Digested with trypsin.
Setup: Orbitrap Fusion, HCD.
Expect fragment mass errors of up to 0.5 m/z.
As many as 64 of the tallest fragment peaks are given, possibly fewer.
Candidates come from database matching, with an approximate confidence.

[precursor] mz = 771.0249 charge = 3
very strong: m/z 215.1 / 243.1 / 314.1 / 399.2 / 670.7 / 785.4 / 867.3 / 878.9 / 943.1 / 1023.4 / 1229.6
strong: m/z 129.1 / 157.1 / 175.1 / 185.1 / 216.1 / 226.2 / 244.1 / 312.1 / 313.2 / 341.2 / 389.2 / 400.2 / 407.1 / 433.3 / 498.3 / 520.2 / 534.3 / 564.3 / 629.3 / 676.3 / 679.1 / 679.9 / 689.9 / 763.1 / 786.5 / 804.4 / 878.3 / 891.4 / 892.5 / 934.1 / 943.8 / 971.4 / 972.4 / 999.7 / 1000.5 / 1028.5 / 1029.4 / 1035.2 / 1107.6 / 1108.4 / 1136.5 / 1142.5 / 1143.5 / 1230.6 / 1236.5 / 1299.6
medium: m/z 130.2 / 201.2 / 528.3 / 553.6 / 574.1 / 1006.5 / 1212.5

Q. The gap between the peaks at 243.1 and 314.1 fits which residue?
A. The gap amounts to 71.0; the matching residue is alanine (A) at residue mass 71.0.

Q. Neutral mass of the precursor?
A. Take the m/z, subtract 1.00728, multiply what remains by 3, and you get 2310.053 Da.

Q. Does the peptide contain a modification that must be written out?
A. The answer is no.

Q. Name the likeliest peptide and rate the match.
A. LEAIEGDTDMETDSGAAATASKK
Posterior probability: 99%
Next best: none

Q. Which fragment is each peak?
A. y1-18 129.1, a2 215.1, b2 243.1, b3 314.1, y4 433.3, a5 528.3, y5 534.3, y19^3+ 629.3, y7 676.3, y9 804.4, y18^2+ 878.3, y10 891.4, y19-18^2+ 934.1, y19^2+ 943.1, y20^2+ 999.7, y11 1006.5, y21^2+ 1035.2, y12 1107.6, y12 isotope 1108.4, y13 1236.5

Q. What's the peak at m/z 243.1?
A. mz=243.1; ion=b2; description=the first 2 residues (LE), charge 1+